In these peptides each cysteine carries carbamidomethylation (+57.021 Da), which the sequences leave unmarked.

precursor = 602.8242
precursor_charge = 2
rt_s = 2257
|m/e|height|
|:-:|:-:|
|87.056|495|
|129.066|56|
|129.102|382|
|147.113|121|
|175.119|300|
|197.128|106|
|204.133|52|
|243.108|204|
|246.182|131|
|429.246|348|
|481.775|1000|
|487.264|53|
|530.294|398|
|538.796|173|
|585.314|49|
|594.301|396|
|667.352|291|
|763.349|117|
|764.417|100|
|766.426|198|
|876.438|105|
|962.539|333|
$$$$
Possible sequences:
#1 GANPVVHTPQGK | 0.99
Mods: none | Molecular formula: C52H85N17O16 | Explained intensity: 77% | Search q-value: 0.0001 | Protein match: Gamma-glutamylputrescine oxidase (puuB, Q88K44) | Protein positions: 215-226 | Species: Pseudomonas putida | Neutral mass: 1203.634 Da | Residues whose order the peaks leave open: G1-A2, P4-V5, P9-Q10
Peak annotations:
Imm-N	87.06
b2	129.07
y1-H2O	129.10
y1	147.11
PV internal	197.13
y2	204.13
b3	243.11
y4	429.25
y9++	481.78
y5	530.29
y10++	538.80
y6	667.35
y7	766.43
y9	962.54

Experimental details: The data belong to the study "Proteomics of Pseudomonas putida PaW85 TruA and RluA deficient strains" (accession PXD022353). Origin (species): Pseudomonas putida KT2440. The enzyme used for digestion was trypsin. Measurements were performed with LTQ Orbitrap XL as the instrument.